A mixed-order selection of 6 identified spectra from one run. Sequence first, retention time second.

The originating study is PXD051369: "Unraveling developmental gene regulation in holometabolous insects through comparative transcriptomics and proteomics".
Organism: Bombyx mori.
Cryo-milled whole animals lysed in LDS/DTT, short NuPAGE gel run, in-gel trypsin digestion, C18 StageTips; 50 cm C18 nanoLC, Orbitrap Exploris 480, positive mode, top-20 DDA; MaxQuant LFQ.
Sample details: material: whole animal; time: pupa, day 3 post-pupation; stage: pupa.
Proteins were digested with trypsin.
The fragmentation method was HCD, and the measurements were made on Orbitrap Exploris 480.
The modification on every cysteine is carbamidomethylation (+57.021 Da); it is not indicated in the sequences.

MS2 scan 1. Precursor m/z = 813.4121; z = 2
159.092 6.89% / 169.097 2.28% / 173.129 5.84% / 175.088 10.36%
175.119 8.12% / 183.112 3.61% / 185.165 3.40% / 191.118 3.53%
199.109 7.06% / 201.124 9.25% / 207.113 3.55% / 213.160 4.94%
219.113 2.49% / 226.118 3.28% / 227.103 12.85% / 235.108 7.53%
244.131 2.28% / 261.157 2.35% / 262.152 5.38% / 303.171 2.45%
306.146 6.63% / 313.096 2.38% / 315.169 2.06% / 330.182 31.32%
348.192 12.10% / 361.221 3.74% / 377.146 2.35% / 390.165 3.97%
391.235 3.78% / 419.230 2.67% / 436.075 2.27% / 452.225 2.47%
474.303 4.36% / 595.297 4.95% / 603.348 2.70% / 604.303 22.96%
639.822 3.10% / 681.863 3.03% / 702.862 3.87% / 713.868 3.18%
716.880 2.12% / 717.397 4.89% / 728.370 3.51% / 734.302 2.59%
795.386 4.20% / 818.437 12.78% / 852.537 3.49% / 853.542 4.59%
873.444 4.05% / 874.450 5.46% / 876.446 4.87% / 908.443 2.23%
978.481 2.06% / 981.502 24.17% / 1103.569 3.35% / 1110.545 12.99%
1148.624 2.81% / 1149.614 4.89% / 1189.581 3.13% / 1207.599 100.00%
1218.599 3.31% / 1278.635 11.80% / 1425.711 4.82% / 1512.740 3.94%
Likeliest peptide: ISFAPEYTNELVSR
Probability correct: 0.99
What each peak is:
159.092 6.89% "n/a" / 169.097 2.28% "int. AP" / 173.129 5.84% "a2" / 175.088 10.36% "n/a"
175.119 8.12% "y1" / 183.112 3.61% "b2-H2O" / 185.165 3.40% "int. LV-CO" / 191.118 3.53% "int. FA-CO"
199.109 7.06% "int. PE-CO" / 201.124 9.25% "b2" / 207.113 3.55% "int. SF-CO" / 213.160 4.94% "int. LV"
219.113 2.49% "int. FA" / 226.118 3.28% "n/a" / 227.103 12.85% "int. PE" / 235.108 7.53% "int. SF"
244.131 2.28% "n/a" / 261.157 2.35% "n/a" / 262.152 5.38% "y2" / 303.171 2.45% "n/a"
306.146 6.63% "int. SFA" / 313.096 2.38% "n/a" / 315.169 2.06% "n/a" / 330.182 31.32% "b3-H2O"
348.192 12.10% "b3" / 361.221 3.74% "y3" / 377.146 2.35% "n/a" / 390.165 3.97% "int. PEY"
391.235 3.78% "a4" / 419.230 2.67% "b4" / 436.075 2.27% "n/a" / 452.225 2.47% "n/a"
474.303 4.36% "y4" / 595.297 4.95% "y10-H2O^2" / 603.348 2.70% "y5" / 604.303 22.96% "y10^2"
639.822 3.10% "y11^2" / 681.863 3.03% "n/a" / 702.862 3.87% "n/a" / 713.868 3.18% "n/a"
716.880 2.12% "n/a" / 717.397 4.89% "y6" / 728.370 3.51% "n/a" / 734.302 2.59% "int. PEYTNE"
795.386 4.20% "n/a" / 818.437 12.78% "y7" / 852.537 3.49% "n/a" / 853.542 4.59% "n/a"
873.444 4.05% "n/a" / 874.450 5.46% "n/a" / 876.446 4.87% "n/a" / 908.443 2.23% "n/a"
978.481 2.06% "n/a" / 981.502 24.17% "y8" / 1103.569 3.35% "n/a" / 1110.545 12.99% "y9"
1148.624 2.81% "n/a" / 1149.614 4.89% "n/a" / 1189.581 3.13% "y10-H2O" / 1207.599 100.00% "y10"
1218.599 3.31% "n/a" / 1278.635 11.80% "y11" / 1425.711 4.82% "y12" / 1512.740 3.94% "y13"
Elution time: 89.4 minutes

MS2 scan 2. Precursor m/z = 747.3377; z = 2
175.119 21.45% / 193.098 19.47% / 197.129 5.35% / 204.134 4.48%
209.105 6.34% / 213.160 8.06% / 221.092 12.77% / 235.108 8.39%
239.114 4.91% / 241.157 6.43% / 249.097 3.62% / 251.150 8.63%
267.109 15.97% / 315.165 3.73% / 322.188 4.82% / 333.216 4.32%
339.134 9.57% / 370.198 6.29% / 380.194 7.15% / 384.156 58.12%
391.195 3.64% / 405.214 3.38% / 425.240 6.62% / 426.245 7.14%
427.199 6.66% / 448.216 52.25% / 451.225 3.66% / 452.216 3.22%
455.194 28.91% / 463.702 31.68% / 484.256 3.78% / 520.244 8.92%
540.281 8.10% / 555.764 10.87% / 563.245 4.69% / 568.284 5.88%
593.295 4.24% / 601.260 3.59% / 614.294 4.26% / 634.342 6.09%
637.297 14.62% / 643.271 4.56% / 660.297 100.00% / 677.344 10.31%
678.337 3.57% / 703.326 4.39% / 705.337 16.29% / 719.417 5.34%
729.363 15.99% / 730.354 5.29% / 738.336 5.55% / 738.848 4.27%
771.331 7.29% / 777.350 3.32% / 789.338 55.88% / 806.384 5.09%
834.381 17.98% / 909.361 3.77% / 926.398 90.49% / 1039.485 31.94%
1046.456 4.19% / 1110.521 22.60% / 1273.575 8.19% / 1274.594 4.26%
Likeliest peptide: GYYALHEPDGSER
Probability correct: 0.99
What each peak is:
175.119 21.45% "y1" / 193.098 19.47% "a2" / 197.129 5.35% "n/a" / 204.134 4.48% "n/a"
209.105 6.34% "n/a" / 213.160 8.06% "n/a" / 221.092 12.77% "b2" / 235.108 8.39% "int. YA"
239.114 4.91% "int. HE-CO" / 241.157 6.43% "n/a" / 249.097 3.62% "int. HE-H2O" / 251.150 8.63% "int. LH"
267.109 15.97% "int. HE" / 315.165 3.73% "n/a" / 322.188 4.82% "int. ALH" / 333.216 4.32% "n/a"
339.134 9.57% "n/a" / 370.198 6.29% "n/a" / 380.194 7.15% "int. LHE" / 384.156 58.12% "b3"
391.195 3.64% "y3" / 405.214 3.38% "n/a" / 425.240 6.62% "n/a" / 426.245 7.14% "n/a"
427.199 6.66% "a4" / 448.216 52.25% "y4" / 451.225 3.66% "n/a" / 452.216 3.22% "n/a"
455.194 28.91% "b4" / 463.702 31.68% "y8^2" / 484.256 3.78% "n/a" / 520.244 8.92% "y9^2"
540.281 8.10% "a5" / 555.764 10.87% "y10^2" / 563.245 4.69% "y5" / 568.284 5.88% "b5"
593.295 4.24% "n/a" / 601.260 3.59% "n/a" / 614.294 4.26% "n/a" / 634.342 6.09% "n/a"
637.297 14.62% "y11^2" / 643.271 4.56% "y6-NH3" / 660.297 100.00% "y6" / 677.344 10.31% "a6"
678.337 3.57% "n/a" / 703.326 4.39% "n/a" / 705.337 16.29% "b6" / 719.417 5.34% "n/a"
729.363 15.99% "n/a" / 730.354 5.29% "n/a" / 738.336 5.55% "precursor-H2O^2" / 738.848 4.27% "n/a"
771.331 7.29% "y7-H2O" / 777.350 3.32% "n/a" / 789.338 55.88% "y7" / 806.384 5.09% "a7"
834.381 17.98% "b7" / 909.361 3.77% "n/a" / 926.398 90.49% "y8" / 1039.485 31.94% "y9"
1046.456 4.19% "b9" / 1110.521 22.60% "y10" / 1273.575 8.19% "y11" / 1274.594 4.26% "n/a"
Elution time: 45.7 minutes

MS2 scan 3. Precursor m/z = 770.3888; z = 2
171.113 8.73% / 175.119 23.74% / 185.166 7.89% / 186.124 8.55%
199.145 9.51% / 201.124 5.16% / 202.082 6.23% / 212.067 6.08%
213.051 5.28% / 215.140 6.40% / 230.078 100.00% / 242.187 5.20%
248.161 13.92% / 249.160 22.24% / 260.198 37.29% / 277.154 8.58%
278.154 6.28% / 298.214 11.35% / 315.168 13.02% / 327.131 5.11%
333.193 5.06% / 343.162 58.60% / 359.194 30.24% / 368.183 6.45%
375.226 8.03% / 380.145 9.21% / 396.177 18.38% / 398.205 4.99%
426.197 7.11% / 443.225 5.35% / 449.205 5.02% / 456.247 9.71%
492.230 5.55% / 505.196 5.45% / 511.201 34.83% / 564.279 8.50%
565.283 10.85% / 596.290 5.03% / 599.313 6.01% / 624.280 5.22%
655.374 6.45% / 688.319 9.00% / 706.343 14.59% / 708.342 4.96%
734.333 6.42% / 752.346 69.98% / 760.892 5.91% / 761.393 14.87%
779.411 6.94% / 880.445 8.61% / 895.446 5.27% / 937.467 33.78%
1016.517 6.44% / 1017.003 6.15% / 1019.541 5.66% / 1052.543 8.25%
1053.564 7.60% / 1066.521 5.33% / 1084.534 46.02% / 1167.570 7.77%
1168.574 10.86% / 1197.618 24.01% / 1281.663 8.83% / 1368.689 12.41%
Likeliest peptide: DNILFGKPYDETK
Probability correct: 0.99
What each peak is:
171.113 8.73% "n/a" / 175.119 23.74% "n/a" / 185.166 7.89% "n/a" / 186.124 8.55% "int. GK"
199.145 9.51% "n/a" / 201.124 5.16% "n/a" / 202.082 6.23% "a2" / 212.067 6.08% "b2-H2O"
213.051 5.28% "b2-NH3" / 215.140 6.40% "n/a" / 230.078 100.00% "b2" / 242.187 5.20% "n/a"
248.161 13.92% "y2" / 249.160 22.24% "n/a" / 260.198 37.29% "n/a" / 277.154 8.58% "n/a"
278.154 6.28% "n/a" / 298.214 11.35% "n/a" / 315.168 13.02% "a3" / 327.131 5.11% "n/a"
333.193 5.06% "int. FGK" / 343.162 58.60% "b3" / 359.194 30.24% "y3-H2O" / 368.183 6.45% "n/a"
375.226 8.03% "n/a" / 380.145 9.21% "n/a" / 396.177 18.38% "n/a" / 398.205 4.99% "n/a"
426.197 7.11% "n/a" / 443.225 5.35% "n/a" / 449.205 5.02% "n/a" / 456.247 9.71% "b4"
492.230 5.55% "y4" / 505.196 5.45% "int. PYDE" / 511.201 34.83% "n/a" / 564.279 8.50% "n/a"
565.283 10.85% "n/a" / 596.290 5.03% "n/a" / 599.313 6.01% "y10^2" / 624.280 5.22% "n/a"
655.374 6.45% "n/a" / 688.319 9.00% "n/a" / 706.343 14.59% "n/a" / 708.342 4.96% "n/a"
734.333 6.42% "y6-H2O" / 752.346 69.98% "y6" / 760.892 5.91% "n/a" / 761.393 14.87% "n/a"
779.411 6.94% "n/a" / 880.445 8.61% "y7" / 895.446 5.27% "n/a" / 937.467 33.78% "y8"
1016.517 6.44% "n/a" / 1017.003 6.15% "n/a" / 1019.541 5.66% "n/a" / 1052.543 8.25% "n/a"
1053.564 7.60% "n/a" / 1066.521 5.33% "y9-H2O" / 1084.534 46.02% "y9" / 1167.570 7.77% "n/a"
1168.574 10.86% "n/a" / 1197.618 24.01% "y10" / 1281.663 8.83% "n/a" / 1368.689 12.41% "n/a"
Elution time: 69.6 minutes

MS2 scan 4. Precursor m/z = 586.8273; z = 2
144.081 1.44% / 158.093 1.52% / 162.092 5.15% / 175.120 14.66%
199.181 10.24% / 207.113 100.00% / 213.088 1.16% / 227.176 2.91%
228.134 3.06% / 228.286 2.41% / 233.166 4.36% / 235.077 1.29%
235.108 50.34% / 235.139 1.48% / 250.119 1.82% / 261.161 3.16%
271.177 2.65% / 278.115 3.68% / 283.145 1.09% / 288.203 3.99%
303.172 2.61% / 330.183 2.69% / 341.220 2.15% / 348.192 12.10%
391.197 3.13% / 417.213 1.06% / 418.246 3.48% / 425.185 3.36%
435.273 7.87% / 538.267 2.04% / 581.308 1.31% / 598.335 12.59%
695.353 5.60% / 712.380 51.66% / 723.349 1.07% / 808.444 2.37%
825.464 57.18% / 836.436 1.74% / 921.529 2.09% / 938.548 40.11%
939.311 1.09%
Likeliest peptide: SFLLNYFLR
Probability correct: 0.99
What each peak is:
144.081 1.44% "n/a" / 158.093 1.52% "y1-NH3" / 162.092 5.15% "n/a" / 175.120 14.66% "y1"
199.181 10.24% "int. LL-CO" / 207.113 100.00% "a2" / 213.088 1.16% "n/a" / 227.176 2.91% "int. LL"
228.134 3.06% "int. LN" / 228.286 2.41% "n/a" / 233.166 4.36% "int. FL-CO" / 235.077 1.29% "n/a"
235.108 50.34% "b2" / 235.139 1.48% "n/a" / 250.119 1.82% "int. NY-CO" / 261.161 3.16% "int. FL"
271.177 2.65% "y2-NH3" / 278.115 3.68% "int. NY" / 283.145 1.09% "n/a" / 288.203 3.99% "y2"
303.172 2.61% "n/a" / 330.183 2.69% "b3-H2O" / 341.220 2.15% "int. LLN" / 348.192 12.10% "b3"
391.197 3.13% "int. LNY" / 417.213 1.06% "n/a" / 418.246 3.48% "y3-NH3" / 425.185 3.36% "int. NYF"
435.273 7.87% "y3" / 538.267 2.04% "int. LNYF" / 581.308 1.31% "y4-NH3" / 598.335 12.59% "y4"
695.353 5.60% "y5-NH3" / 712.380 51.66% "y5" / 723.349 1.07% "n/a" / 808.444 2.37% "y6-NH3"
825.464 57.18% "y6" / 836.436 1.74% "n/a" / 921.529 2.09% "y7-NH3" / 938.548 40.11% "y7"
939.311 1.09% "n/a"
Elution time: 113.3 minutes

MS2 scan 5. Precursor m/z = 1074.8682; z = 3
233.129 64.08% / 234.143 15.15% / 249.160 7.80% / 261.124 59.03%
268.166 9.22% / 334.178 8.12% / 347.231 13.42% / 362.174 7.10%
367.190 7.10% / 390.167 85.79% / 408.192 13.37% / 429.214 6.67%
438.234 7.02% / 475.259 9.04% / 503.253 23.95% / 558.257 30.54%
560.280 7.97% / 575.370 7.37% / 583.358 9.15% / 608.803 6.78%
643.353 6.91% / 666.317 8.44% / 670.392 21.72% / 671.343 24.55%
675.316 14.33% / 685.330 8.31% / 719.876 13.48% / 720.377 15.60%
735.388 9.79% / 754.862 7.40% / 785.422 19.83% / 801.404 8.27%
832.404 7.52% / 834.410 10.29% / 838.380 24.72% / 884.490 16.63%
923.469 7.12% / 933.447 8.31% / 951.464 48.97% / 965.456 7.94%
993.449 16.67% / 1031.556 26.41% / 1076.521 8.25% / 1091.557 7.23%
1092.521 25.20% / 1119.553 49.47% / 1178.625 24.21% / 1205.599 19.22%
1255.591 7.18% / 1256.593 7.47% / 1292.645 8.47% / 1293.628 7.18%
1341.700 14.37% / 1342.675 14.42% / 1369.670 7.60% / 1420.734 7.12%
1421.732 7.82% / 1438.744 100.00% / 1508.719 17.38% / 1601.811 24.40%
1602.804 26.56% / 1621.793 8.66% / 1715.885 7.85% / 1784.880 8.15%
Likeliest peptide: TDCKGLYLPAPYEIYPYFFVDSHVISK
Probability correct: 0.99
What each peak is:
233.129 64.08% "int. PY-CO" / 234.143 15.15% "y2" / 249.160 7.80% "n/a" / 261.124 59.03% "int. PY"
268.166 9.22% "n/a" / 334.178 8.12% "int. GLY" / 347.231 13.42% "y3" / 362.174 7.10% "int. FVD"
367.190 7.10% "n/a" / 390.167 85.79% "int. PYE" / 408.192 13.37% "int. PYF" / 429.214 6.67% "int. PAPY"
438.234 7.02% "n/a" / 475.259 9.04% "n/a" / 503.253 23.95% "int. PYEI" / 558.257 30.54% "int. PAPYE"
560.280 7.97% "b10^2" / 575.370 7.37% "n/a" / 583.358 9.15% "y5" / 608.803 6.78% "b11^2"
643.353 6.91% "n/a" / 666.317 8.44% "int. PYEIY" / 670.392 21.72% "y6" / 671.343 24.55% "y11^2"
675.316 14.33% "b6" / 685.330 8.31% "n/a" / 719.876 13.48% "y12^2" / 720.377 15.60% "y12^2 iso1"
735.388 9.79% "n/a" / 754.862 7.40% "b13^2" / 785.422 19.83% "y7" / 801.404 8.27% "y13^2"
832.404 7.52% "n/a" / 834.410 10.29% "n/a" / 838.380 24.72% "b7" / 884.490 16.63% "y8"
923.469 7.12% "a8" / 933.447 8.31% "b8-H2O" / 951.464 48.97% "b8" / 965.456 7.94% "n/a"
993.449 16.67% "n/a" / 1031.556 26.41% "y9" / 1076.521 8.25% "n/a" / 1091.557 7.23% "a10"
1092.521 25.20% "n/a" / 1119.553 49.47% "b10" / 1178.625 24.21% "y10" / 1205.599 19.22% "n/a"
1255.591 7.18% "n/a" / 1256.593 7.47% "n/a" / 1292.645 8.47% "n/a" / 1293.628 7.18% "n/a"
1341.700 14.37% "y11" / 1342.675 14.42% "n/a" / 1369.670 7.60% "n/a" / 1420.734 7.12% "y12-H2O"
1421.732 7.82% "y12-NH3" / 1438.744 100.00% "y12" / 1508.719 17.38% "b13" / 1601.811 24.40% "y13"
1602.804 26.56% "y13 iso1" / 1621.793 8.66% "b14" / 1715.885 7.85% "n/a" / 1784.880 8.15% "b15"
Elution time: 113.6 minutes

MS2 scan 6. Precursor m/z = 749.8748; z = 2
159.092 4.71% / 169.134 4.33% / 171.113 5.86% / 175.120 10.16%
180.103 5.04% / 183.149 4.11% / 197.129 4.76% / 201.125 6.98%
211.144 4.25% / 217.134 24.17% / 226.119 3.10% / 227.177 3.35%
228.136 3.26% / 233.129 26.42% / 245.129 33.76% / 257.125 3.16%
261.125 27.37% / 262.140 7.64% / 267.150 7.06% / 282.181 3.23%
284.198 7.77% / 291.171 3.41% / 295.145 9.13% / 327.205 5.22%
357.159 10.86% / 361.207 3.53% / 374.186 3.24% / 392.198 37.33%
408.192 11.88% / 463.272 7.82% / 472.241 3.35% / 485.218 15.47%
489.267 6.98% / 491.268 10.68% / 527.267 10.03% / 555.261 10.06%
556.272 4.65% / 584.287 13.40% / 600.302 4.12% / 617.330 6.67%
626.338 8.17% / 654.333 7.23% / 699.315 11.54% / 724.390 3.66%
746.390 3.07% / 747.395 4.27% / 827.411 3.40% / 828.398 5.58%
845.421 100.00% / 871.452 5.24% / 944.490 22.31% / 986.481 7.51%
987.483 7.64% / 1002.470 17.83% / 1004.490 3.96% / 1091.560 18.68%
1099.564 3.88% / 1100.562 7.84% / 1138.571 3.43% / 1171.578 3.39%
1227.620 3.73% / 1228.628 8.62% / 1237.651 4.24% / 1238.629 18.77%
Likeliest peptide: YPFFVPMQQVDK
Probability correct: 0.99
What each peak is:
159.092 4.71% "n/a" / 169.134 4.33% "int. VP-CO" / 171.113 5.86% "n/a" / 175.120 10.16% "n/a"
180.103 5.04% "n/a" / 183.149 4.11% "n/a" / 197.129 4.76% "int. VP" / 201.125 6.98% "n/a"
211.144 4.25% "n/a" / 217.134 24.17% "int. PF-CO" / 226.119 3.10% "n/a" / 227.177 3.35% "n/a"
228.136 3.26% "int. QV" / 233.129 26.42% "a2" / 245.129 33.76% "int. PF" / 257.125 3.16% "int. QQ"
261.125 27.37% "b2" / 262.140 7.64% "y2" / 267.150 7.06% "int. FF-CO" / 282.181 3.23% "n/a"
284.198 7.77% "n/a" / 291.171 3.41% "n/a" / 295.145 9.13% "int. FF" / 327.205 5.22% "n/a"
357.159 10.86% "int. PMQ" / 361.207 3.53% "y3" / 374.186 3.24% "n/a" / 392.198 37.33% "int. PFF"
408.192 11.88% "b3" / 463.272 7.82% "n/a" / 472.241 3.35% "y4-NH3" / 485.218 15.47% "int. PMQQ"
489.267 6.98% "y4" / 491.268 10.68% "int. PFFV" / 527.267 10.03% "a4" / 555.261 10.06% "b4"
556.272 4.65% "n/a" / 584.287 13.40% "int. PMQQV" / 600.302 4.12% "y5-NH3" / 617.330 6.67% "y5"
626.338 8.17% "a5" / 654.333 7.23% "b5" / 699.315 11.54% "int. PMQQVD" / 724.390 3.66% "n/a"
746.390 3.07% "n/a" / 747.395 4.27% "n/a" / 827.411 3.40% "y7-H2O" / 828.398 5.58% "y7-NH3"
845.421 100.00% "y7" / 871.452 5.24% "n/a" / 944.490 22.31% "y8" / 986.481 7.51% "n/a"
987.483 7.64% "n/a" / 1002.470 17.83% "n/a" / 1004.490 3.96% "n/a" / 1091.560 18.68% "y9"
1099.564 3.88% "n/a" / 1100.562 7.84% "n/a" / 1138.571 3.43% "n/a" / 1171.578 3.39% "n/a"
1227.620 3.73% "n/a" / 1228.628 8.62% "n/a" / 1237.651 4.24% "n/a" / 1238.629 18.77% "y10"
Elution time: 100.3 minutes